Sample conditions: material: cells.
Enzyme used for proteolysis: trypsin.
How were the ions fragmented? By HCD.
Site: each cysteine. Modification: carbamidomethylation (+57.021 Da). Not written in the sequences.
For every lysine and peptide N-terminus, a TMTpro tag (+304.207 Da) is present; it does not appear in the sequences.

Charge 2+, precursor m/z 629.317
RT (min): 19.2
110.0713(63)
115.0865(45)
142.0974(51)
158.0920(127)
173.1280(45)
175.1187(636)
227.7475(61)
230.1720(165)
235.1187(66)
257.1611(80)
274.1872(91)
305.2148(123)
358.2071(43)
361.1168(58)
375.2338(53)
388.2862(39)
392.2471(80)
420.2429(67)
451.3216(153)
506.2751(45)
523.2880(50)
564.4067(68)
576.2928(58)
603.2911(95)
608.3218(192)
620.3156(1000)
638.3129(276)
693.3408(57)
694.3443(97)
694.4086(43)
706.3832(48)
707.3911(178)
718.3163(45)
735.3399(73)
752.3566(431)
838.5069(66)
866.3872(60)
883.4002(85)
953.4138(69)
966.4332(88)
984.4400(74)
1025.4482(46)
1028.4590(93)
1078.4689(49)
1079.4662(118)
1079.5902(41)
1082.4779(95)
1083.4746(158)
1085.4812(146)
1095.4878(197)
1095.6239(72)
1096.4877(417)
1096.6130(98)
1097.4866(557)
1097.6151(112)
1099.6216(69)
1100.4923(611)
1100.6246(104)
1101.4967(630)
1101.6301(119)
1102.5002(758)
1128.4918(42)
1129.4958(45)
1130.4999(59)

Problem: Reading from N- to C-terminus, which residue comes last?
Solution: That is arginine (R).

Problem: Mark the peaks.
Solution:
ion	m/z
y1 +R	175.1187
y2 +V	274.1872
y3 +T	375.2338
y4 +M	506.2751
y5 +N	620.3156
y6 +D	735.3399
y7 +M	866.3872
b1 +S	392.2471
b2 +M	523.2880
b3 +D	638.3129
b4 +N	752.3566
b5 +M	883.4002
b6 +T	984.4400
y1-17	158.0920
y2-17	257.1611
y3-17	358.2071
y5-17	603.2911
y6-17	718.3163
b6-18	966.4332
internal MDN	361.1168
intact tag	305.2148

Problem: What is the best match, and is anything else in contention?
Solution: SMDNMTVR
Conf.: 99%

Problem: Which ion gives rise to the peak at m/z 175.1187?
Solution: What appears at m/z 175.1187 is y1, namely the last residue (R), charge 1+.

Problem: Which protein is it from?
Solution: Adrenodoxin, mitochondrial (FDX1, P10109), residues 159 to 166.

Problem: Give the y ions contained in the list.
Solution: y1, y2, y3, y4, y5, y6 and y7.

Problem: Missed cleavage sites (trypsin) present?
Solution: No.